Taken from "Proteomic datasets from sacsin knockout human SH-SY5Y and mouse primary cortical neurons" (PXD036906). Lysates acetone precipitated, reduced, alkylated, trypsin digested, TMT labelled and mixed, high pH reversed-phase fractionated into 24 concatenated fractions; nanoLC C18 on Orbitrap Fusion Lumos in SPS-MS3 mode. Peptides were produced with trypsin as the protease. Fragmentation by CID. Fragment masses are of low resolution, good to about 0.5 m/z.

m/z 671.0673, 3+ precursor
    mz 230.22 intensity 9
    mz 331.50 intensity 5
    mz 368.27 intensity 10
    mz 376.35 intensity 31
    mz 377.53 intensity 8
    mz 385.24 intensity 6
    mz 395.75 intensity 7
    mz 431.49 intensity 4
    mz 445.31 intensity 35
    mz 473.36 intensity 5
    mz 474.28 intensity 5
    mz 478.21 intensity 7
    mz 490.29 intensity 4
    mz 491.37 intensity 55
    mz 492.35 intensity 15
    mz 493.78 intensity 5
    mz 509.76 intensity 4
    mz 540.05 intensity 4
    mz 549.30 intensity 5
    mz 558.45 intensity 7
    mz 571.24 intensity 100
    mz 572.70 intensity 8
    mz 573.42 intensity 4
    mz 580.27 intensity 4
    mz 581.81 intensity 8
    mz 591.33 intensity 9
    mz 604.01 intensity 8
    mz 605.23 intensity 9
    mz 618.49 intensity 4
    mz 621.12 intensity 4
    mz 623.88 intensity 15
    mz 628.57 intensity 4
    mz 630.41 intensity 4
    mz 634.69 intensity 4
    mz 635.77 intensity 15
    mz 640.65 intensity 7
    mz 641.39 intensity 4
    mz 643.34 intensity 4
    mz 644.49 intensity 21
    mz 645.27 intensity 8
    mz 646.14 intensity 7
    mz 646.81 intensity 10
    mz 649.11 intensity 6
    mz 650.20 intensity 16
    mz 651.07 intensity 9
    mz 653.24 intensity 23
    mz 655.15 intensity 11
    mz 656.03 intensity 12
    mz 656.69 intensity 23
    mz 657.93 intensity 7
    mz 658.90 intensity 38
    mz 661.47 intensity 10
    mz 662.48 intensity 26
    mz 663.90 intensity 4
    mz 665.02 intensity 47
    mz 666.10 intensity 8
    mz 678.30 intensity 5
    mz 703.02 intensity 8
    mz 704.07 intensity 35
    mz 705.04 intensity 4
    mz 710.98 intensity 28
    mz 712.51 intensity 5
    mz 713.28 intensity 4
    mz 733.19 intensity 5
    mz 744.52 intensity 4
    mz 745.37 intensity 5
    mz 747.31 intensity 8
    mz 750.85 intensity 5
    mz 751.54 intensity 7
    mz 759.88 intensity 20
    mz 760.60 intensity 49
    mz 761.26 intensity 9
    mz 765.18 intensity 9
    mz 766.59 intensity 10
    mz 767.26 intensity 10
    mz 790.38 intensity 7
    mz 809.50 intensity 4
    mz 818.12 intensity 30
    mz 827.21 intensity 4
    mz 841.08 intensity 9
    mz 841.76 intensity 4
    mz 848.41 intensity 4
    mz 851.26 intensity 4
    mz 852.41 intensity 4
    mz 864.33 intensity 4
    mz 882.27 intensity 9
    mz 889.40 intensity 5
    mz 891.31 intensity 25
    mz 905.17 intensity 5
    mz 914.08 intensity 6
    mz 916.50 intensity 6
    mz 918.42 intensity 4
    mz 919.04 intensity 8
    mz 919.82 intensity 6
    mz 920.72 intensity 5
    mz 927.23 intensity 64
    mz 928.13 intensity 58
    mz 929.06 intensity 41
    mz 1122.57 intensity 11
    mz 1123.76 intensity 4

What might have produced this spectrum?
(tmt)-TFLSSPMEVGK(tmt)K(tmt)
Confidence in the match: 0.99

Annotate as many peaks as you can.
376.35 = y1; 377.53 = y1 iso1; 445.31 = y8³⁺ or y4²⁺; 478.21 = b2; 591.33 = b3; 623.88 = y7²⁺; 665.02 = p-H2O³⁺; 678.30 = b4; 710.98 = y9²⁺; 841.08 = y11²⁺; 1122.57 = b8; 1123.76 = b8 iso1

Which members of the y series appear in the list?
y1, y7, y9 and y11.